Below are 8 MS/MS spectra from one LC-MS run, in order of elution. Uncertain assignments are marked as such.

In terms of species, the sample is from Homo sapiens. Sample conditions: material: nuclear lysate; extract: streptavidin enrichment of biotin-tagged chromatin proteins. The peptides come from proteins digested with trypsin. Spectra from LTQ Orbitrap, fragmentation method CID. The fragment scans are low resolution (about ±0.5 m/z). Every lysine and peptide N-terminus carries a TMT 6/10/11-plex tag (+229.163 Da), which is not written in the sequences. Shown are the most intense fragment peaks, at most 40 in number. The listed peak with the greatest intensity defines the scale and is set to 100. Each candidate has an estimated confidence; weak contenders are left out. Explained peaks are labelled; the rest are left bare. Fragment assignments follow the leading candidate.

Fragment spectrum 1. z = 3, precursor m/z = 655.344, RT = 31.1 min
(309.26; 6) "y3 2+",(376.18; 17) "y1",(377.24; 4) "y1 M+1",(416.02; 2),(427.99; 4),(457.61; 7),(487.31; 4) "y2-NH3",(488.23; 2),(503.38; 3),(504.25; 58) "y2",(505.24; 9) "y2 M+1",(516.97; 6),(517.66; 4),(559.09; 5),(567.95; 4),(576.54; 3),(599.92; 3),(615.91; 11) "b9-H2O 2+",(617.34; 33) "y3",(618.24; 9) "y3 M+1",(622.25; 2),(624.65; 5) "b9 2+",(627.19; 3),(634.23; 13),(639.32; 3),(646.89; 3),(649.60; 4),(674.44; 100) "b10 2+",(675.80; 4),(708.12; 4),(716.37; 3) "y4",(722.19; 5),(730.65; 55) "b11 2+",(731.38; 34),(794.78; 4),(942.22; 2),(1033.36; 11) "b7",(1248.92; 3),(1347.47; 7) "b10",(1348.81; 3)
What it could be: {"ETEN[Deamidated]DDVTNVIQK": "85%"}
Mods: deamidation on N4
Calculated monoisotopic mass: 1963.0152 Da
Protein match: Importin-8 (IPO8, O15397)

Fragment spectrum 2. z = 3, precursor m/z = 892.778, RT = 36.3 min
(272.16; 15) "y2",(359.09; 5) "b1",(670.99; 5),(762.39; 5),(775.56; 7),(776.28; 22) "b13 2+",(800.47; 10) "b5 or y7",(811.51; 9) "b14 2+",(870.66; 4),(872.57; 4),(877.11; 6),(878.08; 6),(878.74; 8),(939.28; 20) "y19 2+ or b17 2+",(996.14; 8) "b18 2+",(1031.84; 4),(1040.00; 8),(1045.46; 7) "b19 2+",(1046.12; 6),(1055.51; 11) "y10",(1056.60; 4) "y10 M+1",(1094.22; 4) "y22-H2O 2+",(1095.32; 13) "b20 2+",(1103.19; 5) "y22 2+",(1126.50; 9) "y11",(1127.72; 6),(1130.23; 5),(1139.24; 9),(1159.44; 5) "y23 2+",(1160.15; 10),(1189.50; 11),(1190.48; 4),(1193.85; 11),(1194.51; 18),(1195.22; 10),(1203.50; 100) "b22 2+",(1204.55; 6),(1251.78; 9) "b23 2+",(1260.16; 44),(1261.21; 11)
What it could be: {"ELQAEATVSGSPEAPGTNVVSEPR with a sodium ion in place of a proton (+21.982 Da) (unlocalised)": "40%"}

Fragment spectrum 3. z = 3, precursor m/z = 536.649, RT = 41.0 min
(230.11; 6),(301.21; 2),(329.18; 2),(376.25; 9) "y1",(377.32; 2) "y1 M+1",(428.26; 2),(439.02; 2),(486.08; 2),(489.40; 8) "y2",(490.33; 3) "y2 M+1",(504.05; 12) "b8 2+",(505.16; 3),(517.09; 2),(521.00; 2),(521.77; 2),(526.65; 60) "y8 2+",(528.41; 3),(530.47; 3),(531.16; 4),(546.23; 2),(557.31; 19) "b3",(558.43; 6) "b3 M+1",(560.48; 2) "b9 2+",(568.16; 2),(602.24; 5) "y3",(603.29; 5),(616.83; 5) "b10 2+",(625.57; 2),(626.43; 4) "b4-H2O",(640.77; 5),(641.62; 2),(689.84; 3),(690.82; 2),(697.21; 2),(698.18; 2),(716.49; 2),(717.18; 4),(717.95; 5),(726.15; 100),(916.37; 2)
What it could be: {"VVESGGPEILK plus a sodium ion in place of a proton (+21.982 Da), site not determined": "90%"}
Protein match: HEAT repeat-containing protein 1 (HEATR1, Q9H583)

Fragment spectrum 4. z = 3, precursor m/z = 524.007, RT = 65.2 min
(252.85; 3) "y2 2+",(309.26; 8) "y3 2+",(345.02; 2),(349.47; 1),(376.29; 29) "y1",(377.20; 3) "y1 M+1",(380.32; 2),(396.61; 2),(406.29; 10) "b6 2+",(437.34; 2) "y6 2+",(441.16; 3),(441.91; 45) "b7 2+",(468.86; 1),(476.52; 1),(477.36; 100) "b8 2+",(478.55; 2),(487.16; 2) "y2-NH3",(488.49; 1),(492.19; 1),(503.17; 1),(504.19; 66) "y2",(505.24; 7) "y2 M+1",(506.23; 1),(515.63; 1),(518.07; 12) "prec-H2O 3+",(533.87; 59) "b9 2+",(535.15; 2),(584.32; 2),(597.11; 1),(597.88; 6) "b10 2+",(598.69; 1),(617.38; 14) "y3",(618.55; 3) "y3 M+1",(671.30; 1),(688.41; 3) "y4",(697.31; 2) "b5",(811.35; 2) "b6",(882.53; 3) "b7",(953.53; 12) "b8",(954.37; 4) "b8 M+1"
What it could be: {"AVALINAAIQK": "99%"}
Mods: only the fixed ones
Calculated monoisotopic mass: 1569.0020 Da
Protein match: Ras GTPase-activating-like protein IQGAP1 (IQGAP1, P46940)
Cleavage: one end was not made by the enzyme

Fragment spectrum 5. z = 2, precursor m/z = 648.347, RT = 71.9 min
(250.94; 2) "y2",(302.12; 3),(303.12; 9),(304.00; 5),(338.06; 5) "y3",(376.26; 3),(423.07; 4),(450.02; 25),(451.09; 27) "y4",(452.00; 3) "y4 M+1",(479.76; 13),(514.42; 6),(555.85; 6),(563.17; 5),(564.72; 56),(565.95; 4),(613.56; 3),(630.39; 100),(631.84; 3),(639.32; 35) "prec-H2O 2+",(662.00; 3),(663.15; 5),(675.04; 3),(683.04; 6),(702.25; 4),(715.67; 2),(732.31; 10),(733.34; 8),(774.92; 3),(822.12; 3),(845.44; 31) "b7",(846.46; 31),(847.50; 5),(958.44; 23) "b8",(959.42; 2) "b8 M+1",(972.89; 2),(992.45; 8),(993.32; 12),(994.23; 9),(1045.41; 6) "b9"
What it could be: {"AAGLATMISTM": "50%"}

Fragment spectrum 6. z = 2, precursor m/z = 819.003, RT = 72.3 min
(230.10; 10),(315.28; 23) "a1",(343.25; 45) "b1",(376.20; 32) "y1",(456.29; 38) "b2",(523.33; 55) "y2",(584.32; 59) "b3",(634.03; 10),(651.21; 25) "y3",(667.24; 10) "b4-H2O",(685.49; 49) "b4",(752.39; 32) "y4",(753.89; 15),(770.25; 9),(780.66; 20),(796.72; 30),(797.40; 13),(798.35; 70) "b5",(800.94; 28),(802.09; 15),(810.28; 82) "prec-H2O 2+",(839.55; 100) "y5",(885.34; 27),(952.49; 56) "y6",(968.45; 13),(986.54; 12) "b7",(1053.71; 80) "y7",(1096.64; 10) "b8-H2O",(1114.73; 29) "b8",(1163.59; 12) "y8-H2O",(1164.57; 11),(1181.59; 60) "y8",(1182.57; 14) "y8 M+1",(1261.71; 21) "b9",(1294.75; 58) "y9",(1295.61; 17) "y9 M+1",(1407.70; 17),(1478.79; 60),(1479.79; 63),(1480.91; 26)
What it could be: {"LLQTLSTQFK": "99%"}
Mods: only the fixed ones
Calculated monoisotopic mass: 1635.9965 Da
Protein match: Myb-binding protein 1A (MYBBP1A, Q9BQG0)
Cleavage: one end was not made by the enzyme

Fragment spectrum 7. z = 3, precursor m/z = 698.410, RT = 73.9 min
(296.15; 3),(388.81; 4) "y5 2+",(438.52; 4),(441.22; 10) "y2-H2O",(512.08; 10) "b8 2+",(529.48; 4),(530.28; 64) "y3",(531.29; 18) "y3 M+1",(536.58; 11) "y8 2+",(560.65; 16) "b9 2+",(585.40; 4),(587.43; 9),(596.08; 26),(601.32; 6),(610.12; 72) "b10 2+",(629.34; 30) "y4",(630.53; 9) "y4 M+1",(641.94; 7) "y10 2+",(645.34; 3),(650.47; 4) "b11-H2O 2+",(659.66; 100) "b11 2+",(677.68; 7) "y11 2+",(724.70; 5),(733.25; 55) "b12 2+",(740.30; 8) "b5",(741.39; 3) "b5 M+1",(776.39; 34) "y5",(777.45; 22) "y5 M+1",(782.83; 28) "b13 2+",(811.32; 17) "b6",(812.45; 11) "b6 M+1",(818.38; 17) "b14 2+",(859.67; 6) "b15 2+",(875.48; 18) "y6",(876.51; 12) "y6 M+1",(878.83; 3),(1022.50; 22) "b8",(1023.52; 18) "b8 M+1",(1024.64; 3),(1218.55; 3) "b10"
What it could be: {"LNPADAPNPVVFVAT[Dehydrated]K": "40%"}

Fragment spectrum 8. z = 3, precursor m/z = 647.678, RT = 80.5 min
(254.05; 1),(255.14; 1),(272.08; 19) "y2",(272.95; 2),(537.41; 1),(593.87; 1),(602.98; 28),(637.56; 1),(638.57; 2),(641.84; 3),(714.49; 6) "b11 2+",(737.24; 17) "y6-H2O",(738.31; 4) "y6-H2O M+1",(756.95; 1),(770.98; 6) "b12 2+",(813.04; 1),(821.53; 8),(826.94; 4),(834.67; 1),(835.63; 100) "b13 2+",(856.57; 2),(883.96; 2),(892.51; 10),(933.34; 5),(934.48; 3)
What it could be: {"SSFADISNLLQIEPR, carrying a sodium ion in place of a proton (+21.982 Da) at an undetermined site": "40%"}